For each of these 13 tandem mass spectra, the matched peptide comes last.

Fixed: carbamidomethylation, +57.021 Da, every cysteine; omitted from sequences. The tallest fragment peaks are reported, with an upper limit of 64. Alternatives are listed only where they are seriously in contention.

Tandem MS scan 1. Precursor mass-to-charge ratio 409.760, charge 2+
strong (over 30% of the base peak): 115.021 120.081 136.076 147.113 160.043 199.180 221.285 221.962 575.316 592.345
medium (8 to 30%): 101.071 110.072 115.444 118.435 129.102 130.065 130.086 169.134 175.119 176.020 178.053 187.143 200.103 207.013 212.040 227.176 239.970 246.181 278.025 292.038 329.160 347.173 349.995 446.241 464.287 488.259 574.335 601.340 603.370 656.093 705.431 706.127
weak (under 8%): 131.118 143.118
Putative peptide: LLQAFVK
Confidence: 95%
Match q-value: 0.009
Ion assignments: y(1) at 147.11 | y(2) at 246.18 | y(4) at 464.29 | y(5) at 592.35 | y(6) at 705.43 | b(2) at 227.18 | y(1)-H2O at 129.10 | y(1)-NH3 at 130.09 | y(5)-NH3 at 575.32 | a(2) at 199.18 | int(QAF) at 347.17 | int(QAFV) at 446.24 | imm(Q) at 101.07 | imm(F) at 120.08

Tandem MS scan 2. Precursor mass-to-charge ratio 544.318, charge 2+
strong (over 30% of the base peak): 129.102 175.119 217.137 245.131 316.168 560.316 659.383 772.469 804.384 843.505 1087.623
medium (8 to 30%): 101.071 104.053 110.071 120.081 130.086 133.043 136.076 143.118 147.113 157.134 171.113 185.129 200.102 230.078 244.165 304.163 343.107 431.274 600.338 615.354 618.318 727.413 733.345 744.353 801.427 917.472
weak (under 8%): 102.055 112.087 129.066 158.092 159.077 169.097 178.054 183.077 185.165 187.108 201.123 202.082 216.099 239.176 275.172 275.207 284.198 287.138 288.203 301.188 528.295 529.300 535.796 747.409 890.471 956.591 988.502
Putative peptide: MIALVEGAKR
Confidence: 99%
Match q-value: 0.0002
Ion assignments: y(1) at 175.12 | y(4) at 431.27 | y(5) at 560.32 | y(6) at 659.38 | y(7) at 772.47 | y(8) at 843.51 | y(9) at 956.59 | b(2) at 245.13 | b(3) at 316.17 | y(1)-NH3 at 158.09 | a(2) at 217.14 | precursor at 1087.62 | int(GA-CO) at 101.07 | int(GA) at 129.07 | int(IA-CO) at 157.13 | int(IA) at 185.13 | int(ALV) at 284.20 | imm(E) at 102.06 | imm(M) at 104.05 | imm(R-NH3) at 112.09

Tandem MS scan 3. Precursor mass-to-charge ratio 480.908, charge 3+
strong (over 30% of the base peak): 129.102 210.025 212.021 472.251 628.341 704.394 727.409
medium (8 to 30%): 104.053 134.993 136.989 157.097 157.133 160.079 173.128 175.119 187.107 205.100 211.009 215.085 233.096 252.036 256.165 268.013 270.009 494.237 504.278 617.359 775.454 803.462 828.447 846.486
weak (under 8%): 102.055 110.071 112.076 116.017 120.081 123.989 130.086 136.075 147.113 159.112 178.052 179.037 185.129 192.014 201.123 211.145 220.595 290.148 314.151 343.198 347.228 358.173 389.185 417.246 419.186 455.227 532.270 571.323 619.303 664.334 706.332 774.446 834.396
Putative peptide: HLNEIGASSIEDR
Confidence: 90%
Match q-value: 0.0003
Ion assignments: y(1) at 175.12 | y(2) at 290.15 | y(3) at 419.19 | y(4) at 532.27 | y(5) at 619.30 | y(6) at 706.33 | y(7)++ at 389.19 | y(8) at 834.40 | b(4) at 494.24 | b(6) at 664.33 | b(9)++ at 455.23 | imm(E) at 102.06 | imm(H) at 110.07

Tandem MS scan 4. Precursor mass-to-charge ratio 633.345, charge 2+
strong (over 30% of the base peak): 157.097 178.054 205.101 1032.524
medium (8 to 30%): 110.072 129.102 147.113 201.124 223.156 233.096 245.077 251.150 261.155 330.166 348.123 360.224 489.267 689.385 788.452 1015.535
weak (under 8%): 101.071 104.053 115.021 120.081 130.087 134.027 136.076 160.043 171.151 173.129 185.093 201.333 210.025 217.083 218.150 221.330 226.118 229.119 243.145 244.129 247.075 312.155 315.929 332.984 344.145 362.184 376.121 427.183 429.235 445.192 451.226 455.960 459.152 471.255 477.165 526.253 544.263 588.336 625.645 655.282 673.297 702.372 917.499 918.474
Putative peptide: HLEALGGVEAAAK
Confidence: 99%
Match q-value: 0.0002
Ion assignments: y(1) at 147.11 | y(2) at 218.15 | y(4) at 360.22 | y(5) at 489.27 | y(6) at 588.34 | y(8) at 702.37 | y(11) at 1015.54 | b(2) at 251.15 | b(4) at 451.23 | y(1)-H2O at 129.10 | y(1)-NH3 at 130.09 | y(2)-NH3 at 201.12 | y(5)-H2O at 471.26 | b(3)-H2O at 362.18 | a(2) at 223.16 | imm(H) at 110.07

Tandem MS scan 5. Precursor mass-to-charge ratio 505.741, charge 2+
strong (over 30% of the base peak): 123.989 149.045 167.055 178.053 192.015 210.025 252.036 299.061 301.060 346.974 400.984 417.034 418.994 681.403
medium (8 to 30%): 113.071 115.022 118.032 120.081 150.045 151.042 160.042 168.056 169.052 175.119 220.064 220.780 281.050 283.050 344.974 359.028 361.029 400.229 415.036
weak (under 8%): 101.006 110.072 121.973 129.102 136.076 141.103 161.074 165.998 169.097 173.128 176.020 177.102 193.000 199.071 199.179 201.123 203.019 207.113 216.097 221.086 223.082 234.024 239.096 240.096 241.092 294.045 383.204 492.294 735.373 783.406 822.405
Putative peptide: GMSQDLGFR
Confidence: 90%
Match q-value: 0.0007
Ion assignments: y(1) at 175.12 | y(4) at 492.29 | y(6) at 735.37 | y(7) at 822.41 | a(2) at 161.07 | imm(F) at 120.08

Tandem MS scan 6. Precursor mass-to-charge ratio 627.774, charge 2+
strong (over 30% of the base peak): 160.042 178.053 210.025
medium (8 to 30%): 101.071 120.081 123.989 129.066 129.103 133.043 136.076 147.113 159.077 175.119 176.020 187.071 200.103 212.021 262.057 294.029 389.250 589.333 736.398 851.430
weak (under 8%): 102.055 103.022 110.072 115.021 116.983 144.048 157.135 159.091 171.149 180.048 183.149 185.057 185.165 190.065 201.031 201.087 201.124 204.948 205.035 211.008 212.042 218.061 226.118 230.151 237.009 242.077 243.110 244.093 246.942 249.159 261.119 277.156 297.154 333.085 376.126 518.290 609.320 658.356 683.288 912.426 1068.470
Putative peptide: DAGCDFAETLR
Confidence: 99%
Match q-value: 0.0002
Ion assignments: y(1) at 175.12 | y(3) at 389.25 | y(4) at 518.29 | y(5) at 589.33 | y(6) at 736.40 | y(7) at 851.43 | y(9) at 1068.47 | b(2) at 187.07 | b(3) at 244.09 | a(2) at 159.08 | int(GCD) at 333.09 | imm(E) at 102.06 | imm(F) at 120.08 | imm(C(cam)) at 133.04

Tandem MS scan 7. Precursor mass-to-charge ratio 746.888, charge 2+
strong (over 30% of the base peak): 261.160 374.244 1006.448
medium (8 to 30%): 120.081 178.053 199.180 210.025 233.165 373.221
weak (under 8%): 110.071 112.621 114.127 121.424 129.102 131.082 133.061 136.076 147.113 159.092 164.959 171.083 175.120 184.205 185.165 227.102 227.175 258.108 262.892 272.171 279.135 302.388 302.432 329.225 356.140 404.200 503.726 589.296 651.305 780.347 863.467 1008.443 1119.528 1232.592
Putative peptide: LFLIPEEYDTPR
Confidence: 99%
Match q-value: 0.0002
Ion assignments: y(1) at 175.12 | y(2) at 272.17 | y(3) at 373.22 | y(5) at 651.31 | y(6) at 780.35 | y(8) at 1006.45 | y(8)++ at 503.73 | y(9) at 1119.53 | b(2) at 261.16 | b(3) at 374.24 | a(2) at 233.17 | int(LI-CO) at 199.18 | int(PE) at 227.10 | int(LI) at 227.18 | imm(F) at 120.08 | imm(Y) at 136.08

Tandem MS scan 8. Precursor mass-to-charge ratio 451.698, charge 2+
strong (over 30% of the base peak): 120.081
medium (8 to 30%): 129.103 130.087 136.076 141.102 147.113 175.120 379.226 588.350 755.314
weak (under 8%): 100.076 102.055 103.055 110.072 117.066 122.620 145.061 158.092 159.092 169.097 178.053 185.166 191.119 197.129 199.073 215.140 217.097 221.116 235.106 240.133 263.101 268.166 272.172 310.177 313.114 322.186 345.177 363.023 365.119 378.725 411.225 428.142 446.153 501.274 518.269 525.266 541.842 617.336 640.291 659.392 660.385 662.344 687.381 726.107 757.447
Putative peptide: FDDNTYK
Confidence: 99%
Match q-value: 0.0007
Ion assignments: y(1) at 147.11 | y(2) at 310.18 | y(3) at 411.23 | y(4) at 525.27 | y(5) at 640.29 | y(6) at 755.31 | b(2) at 263.10 | y(1)-H2O at 129.10 | y(1)-NH3 at 130.09 | a(2) at 235.11 | int(DDNT) at 446.15 | imm(F) at 120.08 | imm(Y) at 136.08

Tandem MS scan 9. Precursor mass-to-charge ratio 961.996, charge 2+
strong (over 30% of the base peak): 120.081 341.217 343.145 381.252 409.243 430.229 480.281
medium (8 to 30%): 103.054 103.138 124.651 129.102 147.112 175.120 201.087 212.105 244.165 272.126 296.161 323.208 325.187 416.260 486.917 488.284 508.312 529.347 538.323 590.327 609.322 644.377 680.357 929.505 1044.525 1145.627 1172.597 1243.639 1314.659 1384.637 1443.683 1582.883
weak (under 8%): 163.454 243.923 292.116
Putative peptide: (-17.03)-QLALAEAAQDGDIDLLQR
Confidence: 99%
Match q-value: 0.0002
Ion assignments: y(1) at 175.12 | y(3) at 416.26 | y(4) at 529.35 | y(5) at 644.38 | y(8) at 929.51 | y(9) at 1044.53 | y(10) at 1172.60 | y(11) at 1243.64 | y(12) at 1314.66 | y(13) at 1443.68 | b(3) at 296.16 | b(4) at 409.24 | b(5) at 480.28 | b(6) at 609.32 | b(7) at 680.36 | a(4) at 381.25 | int(AEA) at 272.13

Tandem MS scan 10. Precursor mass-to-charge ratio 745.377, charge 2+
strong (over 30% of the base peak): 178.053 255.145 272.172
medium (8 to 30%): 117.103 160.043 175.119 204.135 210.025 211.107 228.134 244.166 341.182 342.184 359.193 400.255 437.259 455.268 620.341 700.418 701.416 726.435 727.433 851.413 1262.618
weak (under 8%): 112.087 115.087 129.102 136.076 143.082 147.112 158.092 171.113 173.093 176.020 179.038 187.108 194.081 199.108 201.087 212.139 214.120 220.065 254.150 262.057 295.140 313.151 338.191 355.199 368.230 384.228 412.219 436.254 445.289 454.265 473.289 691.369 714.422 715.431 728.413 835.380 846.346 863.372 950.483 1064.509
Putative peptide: VQPTNVCAGYPVGK
Confidence: 99%
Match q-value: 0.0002
From protein: Acrosin (ACR, P10323)
Ion assignments: y(1) at 147.11 | y(2) at 204.14 | y(4) at 400.26 | y(6) at 620.34 | y(7) at 691.37 | y(8) at 851.41 | y(9) at 950.48 | y(10) at 1064.51 | y(12) at 1262.62 | b(2) at 228.13 | y(1)-H2O at 129.10 | y(2)-NH3 at 187.11 | b(2)-NH3 at 211.11 | int(PVG) at 254.15 | int(PTN-H2O) at 295.14 | int(PTN) at 313.15 | int(PTNV) at 412.22 | imm(Y) at 136.08

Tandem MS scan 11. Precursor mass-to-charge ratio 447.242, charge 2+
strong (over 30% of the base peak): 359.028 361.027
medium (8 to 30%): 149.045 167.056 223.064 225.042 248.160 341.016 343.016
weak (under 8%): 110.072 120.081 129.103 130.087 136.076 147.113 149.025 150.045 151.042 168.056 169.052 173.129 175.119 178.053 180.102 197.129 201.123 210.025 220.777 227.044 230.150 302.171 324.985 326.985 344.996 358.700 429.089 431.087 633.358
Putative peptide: LM(+15.99)GGTGLTK
Confidence: 90%
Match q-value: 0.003
Ion assignments: y(1) at 147.11 | y(2) at 248.16 | y(7) at 633.36 | y(1)-H2O at 129.10 | y(1)-NH3 at 130.09 | y(2)-H2O at 230.15 | y(4)-NH3++ at 201.12 | b(2)-CH4SO at 197.13

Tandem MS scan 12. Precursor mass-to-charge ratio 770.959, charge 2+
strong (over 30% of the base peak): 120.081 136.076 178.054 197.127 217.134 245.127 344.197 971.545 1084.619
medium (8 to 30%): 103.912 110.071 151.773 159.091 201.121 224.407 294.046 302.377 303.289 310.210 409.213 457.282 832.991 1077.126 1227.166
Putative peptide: FPVIILINGIEGAGK
Confidence: 90%
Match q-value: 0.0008
Ion assignments: y(10) at 971.55 | y(11) at 1084.62 | b(2) at 245.13 | b(3) at 344.20 | b(4) at 457.28 | a(2) at 217.13 | int(PV) at 197.13 | int(PVI) at 310.21 | imm(F) at 120.08

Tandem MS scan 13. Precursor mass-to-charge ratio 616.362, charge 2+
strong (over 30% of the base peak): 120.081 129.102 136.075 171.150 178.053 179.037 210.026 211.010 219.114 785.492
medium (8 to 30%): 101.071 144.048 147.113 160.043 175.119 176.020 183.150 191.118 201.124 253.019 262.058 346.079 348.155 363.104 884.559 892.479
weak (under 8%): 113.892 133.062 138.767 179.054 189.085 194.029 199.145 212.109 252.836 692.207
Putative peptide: FAEVGGLAALKR
Confidence: 90%
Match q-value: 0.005
Ion assignments: y(1) at 175.12 | y(8) at 785.49 | y(9) at 884.56 | b(2) at 219.11 | b(3) at 348.16 | a(2) at 191.12 | imm(F) at 120.08

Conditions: Digestion enzyme: trypsin. The mass spectrometer was Orbitrap Fusion. Multiply charged fragments may be listed at their singly charged m/z, since the data were charge-deconvoluted.